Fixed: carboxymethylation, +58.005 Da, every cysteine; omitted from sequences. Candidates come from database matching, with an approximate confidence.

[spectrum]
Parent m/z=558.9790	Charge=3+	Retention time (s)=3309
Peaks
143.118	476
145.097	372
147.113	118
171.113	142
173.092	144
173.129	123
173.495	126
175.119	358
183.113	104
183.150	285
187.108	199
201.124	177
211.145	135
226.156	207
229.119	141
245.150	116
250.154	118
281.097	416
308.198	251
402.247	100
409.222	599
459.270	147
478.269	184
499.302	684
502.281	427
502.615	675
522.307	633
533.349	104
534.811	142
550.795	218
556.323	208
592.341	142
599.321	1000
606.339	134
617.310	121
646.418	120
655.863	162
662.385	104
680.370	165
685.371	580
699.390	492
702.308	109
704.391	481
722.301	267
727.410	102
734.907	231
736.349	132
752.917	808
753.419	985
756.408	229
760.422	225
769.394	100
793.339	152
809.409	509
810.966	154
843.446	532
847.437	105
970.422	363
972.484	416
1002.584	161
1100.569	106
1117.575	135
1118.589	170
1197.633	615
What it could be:
1. AVPPLPKESAYLYAR (99%)
Molecular formula: C79H123N19O21 | Theoretical neutral mass: 1673.9141 Da | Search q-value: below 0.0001 | Protein's organism: Sus scrofa | Order not shown by the fragments: A1-V2, Y13-A14
Peak identities:
599.321,y10++
753.419,y13++ 13C
752.917,y13++
502.615,y13+++ 13C
522.307,y4+
1197.633,y10+
409.222,y3+
685.371,y5+
843.446,y7+
704.391,y12++
143.118,a2+
502.281,y13+++
972.484,y8+
175.119,y1+
183.150,int. PL-CO
308.198,int. PPL
756.408,y6+
550.795,y9++
226.156,int. PK
655.863,y11++
171.113,b2+
211.145,int. PL
250.154,b3-H2O+
533.349,int. PPLPK

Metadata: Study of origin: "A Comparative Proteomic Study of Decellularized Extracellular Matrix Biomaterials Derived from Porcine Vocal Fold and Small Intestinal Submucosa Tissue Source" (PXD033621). The biological source of the sample is Sus scrofa. Experimental condition: material: vocal fold; treatment: decellularized. Proteins were digested with trypsin. Measured on Orbitrap Fusion.